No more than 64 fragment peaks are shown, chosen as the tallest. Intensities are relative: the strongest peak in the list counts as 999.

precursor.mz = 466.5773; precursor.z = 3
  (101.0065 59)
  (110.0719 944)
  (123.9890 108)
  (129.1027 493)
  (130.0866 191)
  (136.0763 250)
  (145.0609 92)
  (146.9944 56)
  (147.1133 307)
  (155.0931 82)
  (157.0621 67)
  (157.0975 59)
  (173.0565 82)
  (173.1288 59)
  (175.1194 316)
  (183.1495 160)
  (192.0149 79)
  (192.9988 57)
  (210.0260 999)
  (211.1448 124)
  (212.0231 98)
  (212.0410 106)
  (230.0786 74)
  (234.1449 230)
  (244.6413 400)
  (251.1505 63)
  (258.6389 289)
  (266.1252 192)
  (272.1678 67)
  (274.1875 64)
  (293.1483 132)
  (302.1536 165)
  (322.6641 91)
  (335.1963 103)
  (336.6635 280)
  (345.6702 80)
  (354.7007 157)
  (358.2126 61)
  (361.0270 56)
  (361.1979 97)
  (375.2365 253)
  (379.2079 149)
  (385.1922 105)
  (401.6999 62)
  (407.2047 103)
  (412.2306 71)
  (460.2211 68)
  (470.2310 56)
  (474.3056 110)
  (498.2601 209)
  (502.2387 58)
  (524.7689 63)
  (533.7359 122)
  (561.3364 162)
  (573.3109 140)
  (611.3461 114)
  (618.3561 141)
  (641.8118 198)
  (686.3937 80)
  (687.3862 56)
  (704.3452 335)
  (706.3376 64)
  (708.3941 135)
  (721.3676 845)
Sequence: HQIHSSPLYTSK
Confidence: secure
Chemical formula: C62H96N18O19
Precursor mass error: +0.1 ppm
Explained intensity: 42%
Cleavages seen: 10 of 11
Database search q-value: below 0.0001
Stretches of unproven order: H1-Q2
Peaks accounted for: imm(H) = 110.0719; y1-H2O = 129.1027; y1-NH3 = 130.0866; imm(Y) = 136.0763; y1 = 147.1133; y2 = 234.1449; b4 2+ = 258.6389; b2 = 266.1252; b5-H2O 2+ = 293.1483; b5 2+ = 302.1536; y3 = 335.1963; b6-H2O 2+ = 336.6635; b6 2+ = 345.6702; y6 2+ = 354.7007; b3-H2O = 361.1979; b3 = 379.2079; b7-H2O 2+ = 385.1922; y4 = 498.2601; y5 = 611.3461; y6 = 708.3941

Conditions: The analysed material came from Fusarium graminearum. Protein cleavage by trypsin. Run on Q Exactive.